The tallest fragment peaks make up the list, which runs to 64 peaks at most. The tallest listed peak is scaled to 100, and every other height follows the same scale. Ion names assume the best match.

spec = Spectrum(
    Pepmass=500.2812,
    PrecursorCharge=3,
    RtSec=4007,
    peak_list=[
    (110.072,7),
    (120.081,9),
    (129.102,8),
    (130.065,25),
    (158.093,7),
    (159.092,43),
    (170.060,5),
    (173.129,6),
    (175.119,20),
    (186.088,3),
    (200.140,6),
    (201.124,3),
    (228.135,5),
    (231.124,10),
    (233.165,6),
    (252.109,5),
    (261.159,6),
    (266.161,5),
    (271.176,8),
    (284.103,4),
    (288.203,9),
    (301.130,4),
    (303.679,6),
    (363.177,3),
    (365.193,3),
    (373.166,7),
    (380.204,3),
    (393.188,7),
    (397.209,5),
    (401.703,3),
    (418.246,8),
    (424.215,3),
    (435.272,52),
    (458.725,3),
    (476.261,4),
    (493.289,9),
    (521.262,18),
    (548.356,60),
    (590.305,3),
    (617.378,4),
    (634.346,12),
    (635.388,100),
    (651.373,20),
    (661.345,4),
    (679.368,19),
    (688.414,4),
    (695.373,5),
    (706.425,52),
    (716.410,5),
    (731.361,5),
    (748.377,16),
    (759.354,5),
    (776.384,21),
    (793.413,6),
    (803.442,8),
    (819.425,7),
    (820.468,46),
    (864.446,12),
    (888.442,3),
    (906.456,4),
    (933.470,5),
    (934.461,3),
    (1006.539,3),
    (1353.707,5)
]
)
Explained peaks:
| m/z | ion |
|---|---|
| 175.119 | y1 |
| 288.203 | y2 |
| 435.272 | y3 |
| 548.356 | y4 |
| 635.388 | y5 |
| 706.425 | y6 |
| 820.468 | y7 |
| 1006.539 | y8 |
| 266.161 | b2 |
| 380.204 | b3 |
| 493.289 | b4 |
| 679.368 | b5 |
| 793.413 | b6 |
| 397.209 | b6²⁺ |
| 864.446 | b7 |
| 158.093 | y1-NH3 |
| 271.176 | y2-NH3 |
| 418.246 | y3-NH3 |
| 617.378 | y5-H2O |
| 688.414 | y6-H2O |
| 803.442 | y7-NH3 |
| 1353.707 | y11-NH3 |
| 363.177 | b3-NH3 |
| 476.261 | b4-NH3 |
| 776.384 | b6-NH3 |
| 424.215 | b7-NH3²⁺ |
| 933.470 | b8-H2O |
| 934.461 | b8-NH3 |
| 651.373 | a5 |
| 173.129 | int. SL-CO |
| 186.088 | int. NA |
| 200.140 | int. NL-CO |
| 201.124 | int. SL |
| 228.135 | int. NL |
| 233.165 | int. LF-CO |
| 252.109 | int. HN |
| 261.159 | int. LF |
| 301.130 | int. WN |
| 365.193 | int. HNL |
| 110.072 | immonium H |
| 120.081 | immonium F |
| 159.092 | immonium W |
Best match: KHNLWNASLFLR
Est. probability: 99%
PTMs: none; Elemental formula: C70H107N21O16; Monoisotopic mass: 1497.8205 Da; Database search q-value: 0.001; From protein: Phospholipase A2 (LOC724436, A0A7M7LKE8); Residues: 86-97; Protein's organism: Apis mellifera; Order not shown by the fragments: K1-H2

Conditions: This one is from Apis mellifera. Sample details: material: crude venom. Enzymatic digestion was performed using trypsin. Instrument of acquisition: Q Exactive HF-X.